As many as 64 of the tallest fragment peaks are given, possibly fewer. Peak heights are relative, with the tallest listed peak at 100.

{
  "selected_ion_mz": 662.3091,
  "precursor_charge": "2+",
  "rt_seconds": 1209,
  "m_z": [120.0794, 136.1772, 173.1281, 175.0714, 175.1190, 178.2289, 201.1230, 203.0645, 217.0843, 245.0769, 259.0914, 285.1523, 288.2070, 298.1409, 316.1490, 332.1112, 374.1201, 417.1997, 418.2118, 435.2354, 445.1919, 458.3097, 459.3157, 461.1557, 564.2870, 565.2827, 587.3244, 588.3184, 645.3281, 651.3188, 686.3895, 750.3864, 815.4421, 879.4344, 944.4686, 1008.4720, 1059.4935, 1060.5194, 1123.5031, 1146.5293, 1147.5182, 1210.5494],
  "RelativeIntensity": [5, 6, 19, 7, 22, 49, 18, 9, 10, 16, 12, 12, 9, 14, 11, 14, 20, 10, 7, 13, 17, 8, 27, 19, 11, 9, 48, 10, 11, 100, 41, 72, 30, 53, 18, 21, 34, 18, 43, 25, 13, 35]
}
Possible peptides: {"LSDEEVSEM[Oxidation]IR": "99%"}
Monoisotopic mass: 1322.6024 Da
Mass error: +0.9 ppm
Matched intensity: 67%
Precursor neutral mass: 1322.604 Da
Residues the ladder does not order: none
Fragment matches: a2 at 173.1281, y1 at 175.1190, b2 at 201.1230, internal-SE at 217.0843, internal-DE at 245.0769, y2 at 288.2070, b3-H2O at 298.1409, b3 at 316.1490, internal-SDE at 332.1112, internal-DEE at 374.1201, a4 at 417.1997, y3-NH3 at 418.2118, y3 at 435.2354, b4 at 445.1919, internal-SDEE at 461.1557, y4 at 564.2870, y5 at 651.3188, y6-CH4SO at 686.3895, y6 at 750.3864, y7 at 879.4344, y8-CH4SO at 944.4686, y8 at 1008.4720, y9 at 1123.5031, y10-CH4SO at 1146.5293, y10 at 1210.5494

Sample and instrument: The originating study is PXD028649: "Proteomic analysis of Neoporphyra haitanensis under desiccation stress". The sample was obtained from Pyropia haitanensis. The study asks how the intertidal red alga Neoporphyra haitanensis responds at the protein level to desiccation and rehydration cycling. Thalli were air-dried to set relative water contents and then rehydrated. These runs compare fully hydrated thalli with thalli dried to 5% relative water content, using label-free proteomics. Conditions of this sample: material: thalli; treatment: desiccation to 5% relative water content. For digestion, trypsin was used. MS instrument: Orbitrap Fusion Lumos | fragmentation: HCD.